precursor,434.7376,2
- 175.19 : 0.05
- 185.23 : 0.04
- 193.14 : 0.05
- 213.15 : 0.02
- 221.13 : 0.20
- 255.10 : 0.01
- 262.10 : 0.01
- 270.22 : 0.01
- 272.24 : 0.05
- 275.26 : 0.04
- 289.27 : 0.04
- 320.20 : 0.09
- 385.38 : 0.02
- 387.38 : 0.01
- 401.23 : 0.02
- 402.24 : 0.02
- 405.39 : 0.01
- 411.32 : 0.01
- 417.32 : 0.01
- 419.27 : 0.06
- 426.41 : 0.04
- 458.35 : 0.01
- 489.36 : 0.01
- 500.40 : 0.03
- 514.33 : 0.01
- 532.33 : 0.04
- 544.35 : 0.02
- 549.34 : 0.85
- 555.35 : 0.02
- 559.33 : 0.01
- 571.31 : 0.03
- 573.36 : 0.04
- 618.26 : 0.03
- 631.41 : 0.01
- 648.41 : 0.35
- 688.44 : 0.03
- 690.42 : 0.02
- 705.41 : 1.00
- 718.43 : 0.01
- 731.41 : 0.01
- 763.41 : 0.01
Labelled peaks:
175.19: y1 +R
289.27: y2 +N
549.34: y4 +IF
275.26: y4^2+
648.41: y5 +V
705.41: y6 +G
221.13: b2 +YG
320.20: b3 +V
272.24: y2-NH3
419.27: y3-NH3
532.33: y4-NH3
688.44: y6-NH3
193.14: a2
Match: YGVIFNR
Estimated confidence: 99%
Cleavages seen: 5 of 6; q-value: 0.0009; Residues whose order the peaks leave open: I4-F5

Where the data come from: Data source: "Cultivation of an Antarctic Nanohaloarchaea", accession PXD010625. Sample conditions: run type: fraction series; organism: Candidatus Nanohaloarchaeum antarcticus with Halorubrum lacusprofundi (enrichment co-culture); material: cells (whole cell protein extract); extract: SDS-PAGE gel slice, in-gel trypsin digest; fraction: gel slice below 52 kDa. The digestion used trypsin. For these measurements the instrument was Orbitrap Fusion Lumos. Fragment masses are of low resolution, good to about 0.5 m/z.